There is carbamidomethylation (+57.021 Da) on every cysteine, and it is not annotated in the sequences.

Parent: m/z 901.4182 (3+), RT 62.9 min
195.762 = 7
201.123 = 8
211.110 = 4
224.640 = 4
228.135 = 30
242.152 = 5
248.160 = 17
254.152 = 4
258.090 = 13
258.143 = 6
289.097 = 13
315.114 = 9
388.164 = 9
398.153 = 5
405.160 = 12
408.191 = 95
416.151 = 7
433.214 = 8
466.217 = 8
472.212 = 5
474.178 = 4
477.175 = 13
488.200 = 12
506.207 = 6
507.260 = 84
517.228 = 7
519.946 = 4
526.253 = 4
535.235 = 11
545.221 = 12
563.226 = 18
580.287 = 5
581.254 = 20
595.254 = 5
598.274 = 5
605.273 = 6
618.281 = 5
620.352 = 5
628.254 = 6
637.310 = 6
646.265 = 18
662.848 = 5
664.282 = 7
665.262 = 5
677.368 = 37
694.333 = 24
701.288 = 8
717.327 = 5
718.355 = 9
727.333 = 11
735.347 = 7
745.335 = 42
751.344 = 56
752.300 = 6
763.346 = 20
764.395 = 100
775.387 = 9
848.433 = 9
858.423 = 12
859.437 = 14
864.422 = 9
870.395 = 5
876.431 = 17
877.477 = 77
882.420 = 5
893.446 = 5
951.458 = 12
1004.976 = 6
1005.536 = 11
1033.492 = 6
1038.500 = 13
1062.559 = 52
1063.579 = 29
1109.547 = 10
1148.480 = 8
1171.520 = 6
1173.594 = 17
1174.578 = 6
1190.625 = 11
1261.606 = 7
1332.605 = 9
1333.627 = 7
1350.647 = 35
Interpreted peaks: 248.160 (y2 +TK), 408.191 (y3 +C), 507.260 (y4 +V), 620.352 (y5 +I), 677.368 (y6 +G), 764.395 (y7 +S), 877.477 (y8 +L), 1005.536 (y9 +Q), 1062.559 (y10 +G), 1190.625 (y11 +Q), 1350.647 (y12 +C), 870.395 (y15^2 +NQM[Oxidation]), 563.226 (b5), 664.282 (b6 +T), 763.346 (b7 +V), 876.431 (b8 +I), 1173.594 (y11-17), 1333.627 (y12-17), 398.153 (b4-18), 545.221 (b5-18), 646.265 (b6-18), 745.335 (b7-18), 858.423 (b8-18), 228.135 (a3), 535.235 (a5), 735.347 (a7), 848.433 (a8), 201.123 (TV internal), 258.090 (PC internal), 258.143 (LSG internal), 289.097 (CQ internal), 315.114 (GPC internal), 405.160 (PCF internal), 474.178 (CQGQ internal), 477.175 (SNQM[Oxidation] internal), 506.207 (PCFT internal), 605.273 (PCFTV internal), 718.355 (PCFTVI internal)
Peptide matches:
1. TGPCFTVISNQM[Oxidation]CQGQLSGIVCTK - 0.99
Mods: oxidation on M12
Theoretical neutral mass: 2701.2332 Da
Error: -0.2 ppm
Intensity explained: 68%
Cleavages seen: 16 of 23
From protein: Fibrillin-1 (FBN1, P35555)
Protein positions: 183-206
Organism: Homo sapiens
Neutral mass: 2701.233 Da
Likely also present: GGGGSFGYSYGGGSGGGFSASSLGGGFGGGSR/3 at m/z 902.39, with 433.214 (y5), 580.287 (y6), 751.344 (y9), 951.458 (y11), 1038.500 (y12)

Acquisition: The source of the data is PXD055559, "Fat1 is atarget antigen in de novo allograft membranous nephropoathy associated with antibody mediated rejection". Biological source: Homo sapiens. Conditions of this sample: material: kidney allograft glomeruli (laser-microdissected, FFPE). The peptides result from digestion with trypsin. MS instrument: Q Exactive.